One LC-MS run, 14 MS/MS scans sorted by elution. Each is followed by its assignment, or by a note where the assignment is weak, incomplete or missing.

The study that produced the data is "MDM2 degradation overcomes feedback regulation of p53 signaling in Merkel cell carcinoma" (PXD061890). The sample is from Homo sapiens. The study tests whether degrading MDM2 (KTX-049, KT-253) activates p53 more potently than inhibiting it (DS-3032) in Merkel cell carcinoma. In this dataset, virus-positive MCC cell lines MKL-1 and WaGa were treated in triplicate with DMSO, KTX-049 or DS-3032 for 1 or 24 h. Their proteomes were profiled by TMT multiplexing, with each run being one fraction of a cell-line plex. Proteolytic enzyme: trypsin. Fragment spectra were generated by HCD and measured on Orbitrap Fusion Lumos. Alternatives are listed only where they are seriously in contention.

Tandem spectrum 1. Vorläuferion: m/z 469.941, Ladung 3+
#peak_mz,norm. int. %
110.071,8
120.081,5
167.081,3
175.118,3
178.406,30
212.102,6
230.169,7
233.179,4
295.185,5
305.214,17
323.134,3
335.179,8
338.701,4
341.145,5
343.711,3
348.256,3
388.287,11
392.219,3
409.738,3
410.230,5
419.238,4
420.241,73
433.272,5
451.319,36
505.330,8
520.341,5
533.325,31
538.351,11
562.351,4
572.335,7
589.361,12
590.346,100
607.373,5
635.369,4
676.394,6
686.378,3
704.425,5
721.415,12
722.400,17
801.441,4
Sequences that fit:
1. (tmtpro)-DLGPNS(-h2o)SK(tmtpro) - 75%
2. (tmtpro)-DLGPNSS(-h2o)K(tmtpro) - 15%
The site of the modification is ambiguous.
Peak assignments for the first candidate:
mz,ion
451.319,y1 +K(tmtpro)
538.351,y2 +S
607.373,y3 +S(-h2o)
721.415,y4 +N
409.738,y5^2 +P
420.241,b1 +(tmtpro)-D
533.325,b2 +L
590.346,b3 +G
801.441,b5 +PN
520.341,y2-18
589.361,y3-18
295.185,y3-18^2
572.335,b3-18
505.330,a2
562.351,a3
212.102,internal PN
305.214,whole tag

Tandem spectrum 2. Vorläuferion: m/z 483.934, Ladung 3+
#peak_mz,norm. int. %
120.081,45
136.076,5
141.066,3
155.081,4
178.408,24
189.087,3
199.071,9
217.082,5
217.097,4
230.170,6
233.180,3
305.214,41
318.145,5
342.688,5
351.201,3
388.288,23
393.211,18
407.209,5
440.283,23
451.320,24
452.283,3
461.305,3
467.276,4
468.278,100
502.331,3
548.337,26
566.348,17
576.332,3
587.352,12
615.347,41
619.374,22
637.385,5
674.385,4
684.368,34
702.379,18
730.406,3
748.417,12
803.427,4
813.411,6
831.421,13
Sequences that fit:
1. (tmtpro)-YFSE(-h2o)ADK(tmtpro) - 55%
2. (tmtpro)-YFSEAD(-h2o)K(tmtpro) - 30%
The site of the modification is ambiguous.
Peak assignments for the first candidate:
mz,ion
451.320,y1 +K(tmtpro)
566.348,y2 +D
637.385,y3 +A
748.417,y4 +E(-h2o)
468.278,b1 +(tmtpro)-Y
615.347,b2 +F
702.379,b3 +S
813.411,b4 +E(-h2o)
548.337,y2-18
619.374,y3-18
730.406,y4-18
684.368,b3-18
440.283,a1
587.352,a2
674.385,a3
199.071,internal SE(-h2o)
120.081,imm F
136.076,imm Y
305.214,whole tag

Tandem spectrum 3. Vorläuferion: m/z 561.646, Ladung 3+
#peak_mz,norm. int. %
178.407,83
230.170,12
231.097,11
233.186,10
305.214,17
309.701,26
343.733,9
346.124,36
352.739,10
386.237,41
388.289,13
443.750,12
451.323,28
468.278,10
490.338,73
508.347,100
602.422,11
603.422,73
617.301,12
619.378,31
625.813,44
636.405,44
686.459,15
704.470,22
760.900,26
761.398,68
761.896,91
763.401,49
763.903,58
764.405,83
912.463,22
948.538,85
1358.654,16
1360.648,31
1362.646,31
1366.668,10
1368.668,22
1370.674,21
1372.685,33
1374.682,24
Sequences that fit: none found

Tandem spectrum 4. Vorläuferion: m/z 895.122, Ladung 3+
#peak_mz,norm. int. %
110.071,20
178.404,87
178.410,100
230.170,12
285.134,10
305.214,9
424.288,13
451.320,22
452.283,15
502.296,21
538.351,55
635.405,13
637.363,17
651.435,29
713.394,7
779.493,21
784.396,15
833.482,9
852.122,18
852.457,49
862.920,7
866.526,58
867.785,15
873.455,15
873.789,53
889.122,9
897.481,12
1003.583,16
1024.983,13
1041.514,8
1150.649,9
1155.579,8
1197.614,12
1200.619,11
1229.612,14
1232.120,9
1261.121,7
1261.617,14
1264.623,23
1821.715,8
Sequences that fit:
1. (tmtpro)-ANLAC(cam)SPLGGGEPSPGAGEPSK(tmtpro) with a sodium ion in place of a proton (+21.982 Da) (unlocalised) - 30%
2. (tmtpro)-GSLSC(cam)FGPNHTLYPMVTRWR - 25%
Different peptides fit this precursor.
Peak assignments for the first candidate:
mz,ion
451.320,y1 +K(tmtpro)
538.351,y2 +S
635.405,y3 +P
889.122,prec-18^3
305.214,whole tag

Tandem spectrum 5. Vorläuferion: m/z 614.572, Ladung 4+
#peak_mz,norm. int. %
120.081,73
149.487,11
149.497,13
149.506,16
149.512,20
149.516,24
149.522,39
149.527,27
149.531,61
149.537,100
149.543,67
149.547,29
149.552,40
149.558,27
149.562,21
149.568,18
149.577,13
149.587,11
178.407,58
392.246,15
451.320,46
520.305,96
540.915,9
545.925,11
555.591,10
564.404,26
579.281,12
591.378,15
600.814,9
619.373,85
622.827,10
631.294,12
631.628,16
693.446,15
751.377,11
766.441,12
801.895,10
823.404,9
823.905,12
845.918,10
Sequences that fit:
1. (tmtpro)-SQVFSTAADGQTQVEIK(tmtpro) with a calcium ion in place of two protons (+37.947 Da); the site is not settled - 90%
Peak assignments:
mz,ion
451.320,y1 +K(tmtpro)
564.404,y2 +I
693.446,y3 +E
751.377,y11^2
801.895,y12^2 +T
392.246,b1 +(tmtpro)-S
520.305,b2 +Q
619.373,b3 +V
766.441,b4 +F
591.378,a3
120.081,imm F

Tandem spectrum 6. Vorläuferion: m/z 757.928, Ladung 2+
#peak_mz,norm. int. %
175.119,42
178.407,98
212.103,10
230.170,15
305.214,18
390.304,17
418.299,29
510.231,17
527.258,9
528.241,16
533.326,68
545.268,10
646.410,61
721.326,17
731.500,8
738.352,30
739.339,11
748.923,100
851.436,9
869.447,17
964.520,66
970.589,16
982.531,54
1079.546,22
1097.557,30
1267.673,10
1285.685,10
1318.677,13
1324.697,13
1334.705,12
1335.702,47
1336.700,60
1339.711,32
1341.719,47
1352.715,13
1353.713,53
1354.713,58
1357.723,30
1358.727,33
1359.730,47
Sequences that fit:
1. (tmtpro)-IDIIPNP(ox)QER - 70%
Peak assignments:
mz,ion
175.119,y1 +R
545.268,y4 +P(ox)QE
869.447,y7 +IPN
982.531,y8 +I
1097.557,y9 +D
418.299,b1 +(tmtpro)-I
533.326,b2 +D
646.410,b3 +I
970.589,b6 +IPN
527.258,y4-18
528.241,y4-17
738.352,y6-18
739.339,y6-17
851.436,y7-18
964.520,y8-18
1079.546,y9-18
390.304,a1
748.923,prec-18^2
212.103,internal PN
305.214,whole tag

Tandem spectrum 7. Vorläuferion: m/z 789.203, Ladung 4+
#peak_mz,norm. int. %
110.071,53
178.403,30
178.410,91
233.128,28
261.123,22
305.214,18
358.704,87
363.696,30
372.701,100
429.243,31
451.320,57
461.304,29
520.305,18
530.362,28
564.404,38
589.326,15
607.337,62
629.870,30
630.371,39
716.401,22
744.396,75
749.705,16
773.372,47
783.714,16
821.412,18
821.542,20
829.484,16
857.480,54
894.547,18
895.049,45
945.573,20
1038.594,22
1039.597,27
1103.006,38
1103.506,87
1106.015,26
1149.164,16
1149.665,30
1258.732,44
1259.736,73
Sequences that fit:
1. (tmtpro)-SQSHLPYFTPK(tmtpro)PPQDSAVIK(tmtpro) via the M+1 peak - 90%
Peak assignments:
mz,ion
451.320,y1 +K(tmtpro)
564.404,y2 +I
821.542,y5 +SAV
1258.732,y9
629.870,y9^2
894.547,y11^2 +PK(tmtpro)
520.305,b2 +(tmtpro)-SQ
607.337,b3 +S
744.396,b4 +H
372.701,b4^2
857.480,b5 +L
429.243,b5^2
589.326,b3-18
363.696,b4-18^2
716.401,a4
829.484,a5
233.128,internal PY-28
261.123,internal PY
530.362,internal PK(tmtpro)
1038.594,internal PYFTPK(tmtpro)
110.071,imm H
305.214,whole tag
630.371,y9^2 iso1
895.049,y11^2 iso1
1039.597,internal PYFTPK(tmtpro) iso1
1259.736,y9 iso1

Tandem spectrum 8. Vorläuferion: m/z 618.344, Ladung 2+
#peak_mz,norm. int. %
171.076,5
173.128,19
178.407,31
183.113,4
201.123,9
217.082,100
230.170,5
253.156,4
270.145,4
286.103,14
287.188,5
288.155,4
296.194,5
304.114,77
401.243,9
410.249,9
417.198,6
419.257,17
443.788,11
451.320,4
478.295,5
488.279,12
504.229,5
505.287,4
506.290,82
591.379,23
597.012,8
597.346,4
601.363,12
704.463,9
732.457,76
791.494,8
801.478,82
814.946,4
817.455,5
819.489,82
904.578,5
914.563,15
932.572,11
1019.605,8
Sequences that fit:
1. (tmtpro)-NSLLSLSDT(-h2o) - 50%
2. (tmtpro)-NSLLSLSD(-h2o)T - 25%
3. (tmtpro)-NSLLSLS(-h2o)DT - 10%
The site of the modification is ambiguous.
Peak assignments for the first candidate:
mz,ion
217.082,y2 +DT(-h2o)
304.114,y3 +S
417.198,y4 +L
504.229,y5 +S
419.257,b1 +(tmtpro)-N
506.290,b2 +S
732.457,b4 +LL
819.489,b5 +S
932.572,b6 +L
1019.605,b7 +S
286.103,y3-18
488.279,b2-18
601.363,b3-18
801.478,b5-18
914.563,b6-18
478.295,a2
591.379,a3
704.463,a4
791.494,a5
904.578,a6
173.128,internal SL-28
183.113,internal SL-18
201.123,internal SL
270.145,internal SLS-18
288.155,internal SLS

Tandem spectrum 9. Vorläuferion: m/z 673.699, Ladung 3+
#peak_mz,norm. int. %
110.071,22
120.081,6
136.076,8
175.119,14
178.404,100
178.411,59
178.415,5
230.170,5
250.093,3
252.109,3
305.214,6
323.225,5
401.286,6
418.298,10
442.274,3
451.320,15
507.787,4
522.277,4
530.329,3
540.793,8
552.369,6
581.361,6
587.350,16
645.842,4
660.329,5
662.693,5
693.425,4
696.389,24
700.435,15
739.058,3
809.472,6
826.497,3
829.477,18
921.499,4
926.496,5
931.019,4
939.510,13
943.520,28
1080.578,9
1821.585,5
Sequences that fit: no confident match

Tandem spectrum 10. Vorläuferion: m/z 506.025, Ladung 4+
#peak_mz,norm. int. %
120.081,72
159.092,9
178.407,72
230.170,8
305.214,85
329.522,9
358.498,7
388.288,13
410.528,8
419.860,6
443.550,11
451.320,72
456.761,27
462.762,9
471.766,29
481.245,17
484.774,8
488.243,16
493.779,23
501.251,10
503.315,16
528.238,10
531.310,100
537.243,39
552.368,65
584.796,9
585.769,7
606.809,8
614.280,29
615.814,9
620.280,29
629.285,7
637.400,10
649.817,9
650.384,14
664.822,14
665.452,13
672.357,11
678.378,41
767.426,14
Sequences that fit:
1. (tmtpro)-PEFLEDPSVLTK(tmtpro) with a calcium ion in place of two protons (+37.947 Da); the site is not settled - 90%
Peak assignments:
mz,ion
451.320,y1 +K(tmtpro)
552.368,y2 +T
665.452,y3 +L
615.814,y8^2
672.357,y9^2 +L
531.310,b2 +(tmtpro)-PE
678.378,b3 +F
606.809,y8-18^2
503.315,a2
650.384,a3
120.081,imm F
305.214,whole tag

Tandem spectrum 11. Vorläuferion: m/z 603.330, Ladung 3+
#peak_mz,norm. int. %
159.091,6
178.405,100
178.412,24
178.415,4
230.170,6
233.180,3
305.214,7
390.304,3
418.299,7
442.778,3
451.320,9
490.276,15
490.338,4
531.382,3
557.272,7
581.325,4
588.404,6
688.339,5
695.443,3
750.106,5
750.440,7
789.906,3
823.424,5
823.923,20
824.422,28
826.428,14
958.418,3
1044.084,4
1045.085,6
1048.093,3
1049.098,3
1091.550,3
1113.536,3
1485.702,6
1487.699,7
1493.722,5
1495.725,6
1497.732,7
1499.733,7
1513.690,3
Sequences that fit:
1. (tmtpro)-LLGPC(cam)MDIMK(tmtpro) plus a sodium ion in place of a proton (+21.982 Da), site not determined - 40%
Peak assignments:
mz,ion
451.320,y1 +K(tmtpro)
695.443,y3 +IM
418.299,b1 +(tmtpro)-L
531.382,b2 +L
588.404,b3 +G
1113.536,b7
390.304,a1
305.214,whole tag

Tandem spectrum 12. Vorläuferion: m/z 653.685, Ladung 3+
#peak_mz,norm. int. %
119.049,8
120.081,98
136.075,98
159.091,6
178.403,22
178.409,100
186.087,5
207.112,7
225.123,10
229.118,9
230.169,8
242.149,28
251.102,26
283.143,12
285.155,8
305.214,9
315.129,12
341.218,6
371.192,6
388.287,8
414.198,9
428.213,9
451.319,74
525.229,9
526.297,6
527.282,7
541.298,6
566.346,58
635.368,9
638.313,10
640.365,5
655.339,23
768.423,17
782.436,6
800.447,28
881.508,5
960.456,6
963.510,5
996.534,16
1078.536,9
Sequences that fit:
1. LQVGQELIDYFSDK(tmtpro) - 99%
Peak assignments:
mz,ion
451.319,y1 +K(tmtpro)
566.346,y2 +D
800.447,y4 +FS
963.510,y5 +Y
1078.536,y6 +D
242.149,b2 +LQ
341.218,b3 +V
526.297,b5 +GQ
655.339,b6 +E
768.423,b7 +L
881.508,b8 +I
996.534,b9 +D
635.368,y3-18
782.436,y4-18
225.123,b2-17
638.313,b6-17
186.087,internal GQ
229.118,internal ID
285.155,internal QVG
315.129,internal GQE
371.192,internal QEL
414.198,internal VGQE
428.213,internal GQEL
120.081,imm F
136.075,imm Y
305.214,whole tag

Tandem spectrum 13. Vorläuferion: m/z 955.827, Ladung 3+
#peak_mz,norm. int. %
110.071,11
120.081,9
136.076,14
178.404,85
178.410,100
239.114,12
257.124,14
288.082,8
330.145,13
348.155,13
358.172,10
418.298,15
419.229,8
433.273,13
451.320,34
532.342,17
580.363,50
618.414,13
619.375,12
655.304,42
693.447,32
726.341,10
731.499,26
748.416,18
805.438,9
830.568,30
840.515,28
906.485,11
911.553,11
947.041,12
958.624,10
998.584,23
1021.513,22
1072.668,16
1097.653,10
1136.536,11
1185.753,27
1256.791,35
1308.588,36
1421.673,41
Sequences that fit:
1. (tmtpro)-QVSEGTDN(deam)GDLPSYVSAFIEK(tmtpro) - 99%
Peak assignments:
mz,ion
451.320,y1 +K(tmtpro)
580.363,y2 +E
693.447,y3 +I
840.515,y4 +F
911.553,y5 +A
998.584,y6 +S
1097.653,y7 +V
433.273,b1 +(tmtpro)-Q
532.342,b2 +V
619.375,b3 +S
748.416,b4 +E
805.438,b5 +G
906.485,b6 +T
1021.513,b7 +D
1136.536,b8 +N(deam)
1308.588,b10 +GD
1421.673,b11 +L
288.082,internal DN(deam)G
330.145,internal PSY-18
348.155,internal PSY
419.229,internal SAFI
120.081,imm F
136.076,imm Y

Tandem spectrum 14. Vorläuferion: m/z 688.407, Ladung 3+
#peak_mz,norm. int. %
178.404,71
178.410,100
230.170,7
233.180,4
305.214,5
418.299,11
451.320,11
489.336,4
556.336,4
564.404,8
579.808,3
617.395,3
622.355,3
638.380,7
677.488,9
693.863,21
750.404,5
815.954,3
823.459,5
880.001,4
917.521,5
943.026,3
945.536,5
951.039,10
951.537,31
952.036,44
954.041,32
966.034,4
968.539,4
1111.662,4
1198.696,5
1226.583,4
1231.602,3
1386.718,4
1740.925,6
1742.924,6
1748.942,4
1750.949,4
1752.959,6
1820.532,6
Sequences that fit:
1. (tmtpro)-LAQTFSPSIDILK(tmtpro) with a sodium ion in place of a proton (+21.982 Da) (unlocalised) - 40%
Peak assignments:
mz,ion
451.320,y1 +K(tmtpro)
564.404,y2 +L
677.488,y3 +I
1111.662,y7
556.336,y7^2
1198.696,y8 +S
823.459,y12^2
418.299,b1 +(tmtpro)-L
489.336,b2 +A
617.395,b3 +Q
1386.718,b10
305.214,whole tag